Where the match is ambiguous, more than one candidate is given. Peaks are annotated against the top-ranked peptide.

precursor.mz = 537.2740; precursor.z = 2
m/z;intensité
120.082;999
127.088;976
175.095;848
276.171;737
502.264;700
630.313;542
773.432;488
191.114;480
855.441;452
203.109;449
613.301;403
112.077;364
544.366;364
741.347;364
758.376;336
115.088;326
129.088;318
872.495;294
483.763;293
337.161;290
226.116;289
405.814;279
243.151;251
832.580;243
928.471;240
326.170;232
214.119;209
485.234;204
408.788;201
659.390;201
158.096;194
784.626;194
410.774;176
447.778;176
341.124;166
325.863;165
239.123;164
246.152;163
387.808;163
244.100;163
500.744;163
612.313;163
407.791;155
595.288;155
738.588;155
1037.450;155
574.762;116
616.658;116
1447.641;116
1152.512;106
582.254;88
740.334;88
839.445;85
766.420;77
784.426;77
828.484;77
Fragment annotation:
- y2, 276.17
- y4, 502.26
- y5, 630.31
- y6, 758.38
- y7, 855.44
- y4-17, 485.23
- y5-18, 612.31
- y5-17, 613.30
- y6-17, 741.35
- a2, 191.11
- imm F, 120.08
Possible peptides:
  FAPQQPETR [99%]
Modified residues: none
Formula: C47H72N14O15
Calculated mass: 1072.5302 Da
Error: +3.1 ppm
Matched intensity: 34%
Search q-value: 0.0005
Protein's organism: Corynebacterium glutamicum
Neutral mass: 1072.533 Da

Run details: Species: Corynebacterium glutamicum ATCC 13032. Conditions of this sample: strain: ATCC 13032; genotype: wild type; material: cells; medium: glucose minimal medium; time: late exponential phase; treatment: regular iron; dose: 36 µM iron. The peptides come from proteins digested with trypsin. Tandem mass spectra were obtained on TripleTOF 6600.